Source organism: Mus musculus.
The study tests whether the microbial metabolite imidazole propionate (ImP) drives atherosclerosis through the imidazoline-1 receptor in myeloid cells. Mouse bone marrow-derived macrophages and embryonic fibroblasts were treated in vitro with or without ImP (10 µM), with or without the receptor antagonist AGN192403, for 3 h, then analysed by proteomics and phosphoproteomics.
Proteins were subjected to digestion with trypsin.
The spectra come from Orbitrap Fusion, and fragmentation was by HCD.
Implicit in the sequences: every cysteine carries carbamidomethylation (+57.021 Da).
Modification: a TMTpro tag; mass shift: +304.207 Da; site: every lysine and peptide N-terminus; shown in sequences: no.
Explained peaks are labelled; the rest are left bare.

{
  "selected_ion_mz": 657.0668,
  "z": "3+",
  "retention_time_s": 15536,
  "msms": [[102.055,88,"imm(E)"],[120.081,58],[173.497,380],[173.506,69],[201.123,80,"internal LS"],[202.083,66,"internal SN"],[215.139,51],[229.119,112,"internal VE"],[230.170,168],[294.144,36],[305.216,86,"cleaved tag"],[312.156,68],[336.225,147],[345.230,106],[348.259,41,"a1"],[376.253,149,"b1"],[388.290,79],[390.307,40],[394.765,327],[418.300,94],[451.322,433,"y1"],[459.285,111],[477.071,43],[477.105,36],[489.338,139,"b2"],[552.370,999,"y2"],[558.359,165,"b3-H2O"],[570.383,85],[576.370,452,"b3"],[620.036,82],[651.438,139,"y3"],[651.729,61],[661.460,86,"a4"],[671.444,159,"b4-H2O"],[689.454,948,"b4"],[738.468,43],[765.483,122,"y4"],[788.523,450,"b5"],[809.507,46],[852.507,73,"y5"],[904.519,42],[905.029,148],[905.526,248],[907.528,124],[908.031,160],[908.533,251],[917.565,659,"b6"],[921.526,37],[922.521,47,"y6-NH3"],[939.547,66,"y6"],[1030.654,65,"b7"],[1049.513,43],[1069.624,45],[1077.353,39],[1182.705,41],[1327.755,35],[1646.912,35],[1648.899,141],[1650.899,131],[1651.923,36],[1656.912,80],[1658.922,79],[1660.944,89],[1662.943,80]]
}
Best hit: ALSLVELSSNVTK (confidence 99%)
Mods: only the fixed ones
Calculated monoisotopic mass: 1968.1752 Da
Precursor error: +1.7 ppm
Backbone bonds with an ion: 12 of 12
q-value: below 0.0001
Organism: Mus musculus